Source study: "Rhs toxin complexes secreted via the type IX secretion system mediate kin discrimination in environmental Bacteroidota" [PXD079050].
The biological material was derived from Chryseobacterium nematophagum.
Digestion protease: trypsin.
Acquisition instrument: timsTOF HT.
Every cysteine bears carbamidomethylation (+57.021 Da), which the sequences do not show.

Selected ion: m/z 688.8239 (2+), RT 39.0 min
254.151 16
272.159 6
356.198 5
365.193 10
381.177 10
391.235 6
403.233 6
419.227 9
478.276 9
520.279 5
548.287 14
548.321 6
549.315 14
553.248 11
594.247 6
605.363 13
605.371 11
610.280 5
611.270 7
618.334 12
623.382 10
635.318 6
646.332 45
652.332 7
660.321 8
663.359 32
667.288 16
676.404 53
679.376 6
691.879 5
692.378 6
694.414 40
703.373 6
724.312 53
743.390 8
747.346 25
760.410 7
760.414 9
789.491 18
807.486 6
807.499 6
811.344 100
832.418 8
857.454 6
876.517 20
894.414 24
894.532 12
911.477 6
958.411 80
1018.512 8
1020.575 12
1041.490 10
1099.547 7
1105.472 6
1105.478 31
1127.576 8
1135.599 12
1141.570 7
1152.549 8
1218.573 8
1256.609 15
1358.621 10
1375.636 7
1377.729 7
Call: GTLFFSGGGMQM(+15.99)K
Reliability: tentative, 50%
Other possibilities: GTLFFSGGGM(+15.99)QMK (tentative, 50%)
The site of the modification is ambiguous.
Ion assignments, assuming the first: 553.248 = y4 | 610.280 = y5 | 667.288 = y6 | 724.312 = y7 | 811.344 = y8 | 958.411 = y9 | 1105.478 = y10 | 1218.573 = y11 | 660.321 = y12²⁺ | 272.159 = b3 | 419.227 = b4 | 747.346 = y8-CH4SO | 894.414 = y9-CH4SO | 254.151 = b3-H2O | 548.287 = b5-H2O | 635.318 = b6-H2O | 391.235 = a4